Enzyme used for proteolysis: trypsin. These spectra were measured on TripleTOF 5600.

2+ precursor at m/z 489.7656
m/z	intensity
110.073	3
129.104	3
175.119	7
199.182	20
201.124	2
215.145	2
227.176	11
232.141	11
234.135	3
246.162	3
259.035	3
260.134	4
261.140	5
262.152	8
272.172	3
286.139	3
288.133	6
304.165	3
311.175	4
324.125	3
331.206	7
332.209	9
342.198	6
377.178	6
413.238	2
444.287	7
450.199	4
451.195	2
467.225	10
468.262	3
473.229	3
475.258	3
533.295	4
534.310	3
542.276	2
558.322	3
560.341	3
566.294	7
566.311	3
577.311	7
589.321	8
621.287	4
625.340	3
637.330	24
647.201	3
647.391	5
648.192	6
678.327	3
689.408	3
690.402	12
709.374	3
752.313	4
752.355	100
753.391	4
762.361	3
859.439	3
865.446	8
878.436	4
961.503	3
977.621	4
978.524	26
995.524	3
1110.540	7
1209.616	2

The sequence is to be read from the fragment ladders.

Since the precursor at m/z 489.7656 has charge 2+, its neutral mass is 977.517 Da.

Take water plus a proton (19.018) as the start and read the y series from the C-terminus:
y1 175.119: +156.101 = R
y2 304.165: +129.046 = E
y3 467.225: +163.060 = Y
y4 566.294: +99.069 = V
y5 637.330: +71.036 = A
y6 752.355: +115.025 = D
y7 865.446: +113.091 = L/I
Interval from the last y ion to the full peptide (MH+): 113.08 = L/I

b ladder (N-terminus first), start = proton (1.007):
b2 227.176: +226.169 = maybe L/I + L/I
b3 342.198: +115.022 = D
b4 413.238: +71.040 = A

Peptide match LIDAVYER; calc. mass 977.518 Da. The mass differences alone cannot distinguish L from I.

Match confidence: 0.99
Assigned peaks: y1 at 175.119, a2 at 199.182, b2 at 227.176, DAV internal at 286.139, y2 at 304.165, b3 at 342.198, b4 at 413.238, y3-NH3 at 450.199, y3 at 467.225, y4 at 566.294, y5 at 637.330, y6 at 752.355, y7 at 865.446, prec at 978.524